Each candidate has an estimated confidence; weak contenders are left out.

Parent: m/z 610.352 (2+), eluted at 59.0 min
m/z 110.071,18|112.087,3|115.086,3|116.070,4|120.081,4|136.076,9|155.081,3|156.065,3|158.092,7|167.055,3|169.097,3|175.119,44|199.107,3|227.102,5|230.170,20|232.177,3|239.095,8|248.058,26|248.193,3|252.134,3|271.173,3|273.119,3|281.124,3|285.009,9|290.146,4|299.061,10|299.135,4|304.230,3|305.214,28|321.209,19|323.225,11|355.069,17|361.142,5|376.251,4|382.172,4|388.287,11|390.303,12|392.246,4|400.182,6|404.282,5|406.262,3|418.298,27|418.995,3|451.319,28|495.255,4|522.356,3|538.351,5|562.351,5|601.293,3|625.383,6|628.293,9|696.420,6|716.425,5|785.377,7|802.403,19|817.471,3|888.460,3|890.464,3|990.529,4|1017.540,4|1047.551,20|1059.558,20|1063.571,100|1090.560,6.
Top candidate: (+304.21)-LPSNTLDR [99%]
Modifications: a TMTpro tag on the N-terminus
Molecular formula: C46[13C]7H91N13[15N]2O17
Calculated monoisotopic mass: 1218.6893 Da
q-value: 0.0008
From protein: DNA-dependent protein kinase catalytic subunit (Prkdc, P97313)
Location: 2527-2534
Species: Mus musculus
Order taken from the database: P2-N4
What each peak is: 175.119 (y1), 305.214 (cleaved tag), 418.298 (b1), 802.403 (y7), 390.303 (a1), 628.293 (internal PSNTLD), 785.377 (y7-NH3), 158.092 (y1-NH3), 400.182 (internal PSNT), 716.425 (b4), 299.135 (internal PSN), 290.146 (y2), 281.124 (internal PSN-H2O), 273.119 (y2-NH3), 112.087 (Imm-R-NH3), 817.471 (b5), 601.293 (y5-NH3)

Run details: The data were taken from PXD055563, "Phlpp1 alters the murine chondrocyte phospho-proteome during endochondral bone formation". organism=Mus musculus. Conditions of this sample: material: chondrocytes; extract: total protein (unenriched); fraction: 03. Digestion protease: trypsin. The instrument in this experiment was Orbitrap Fusion Lumos.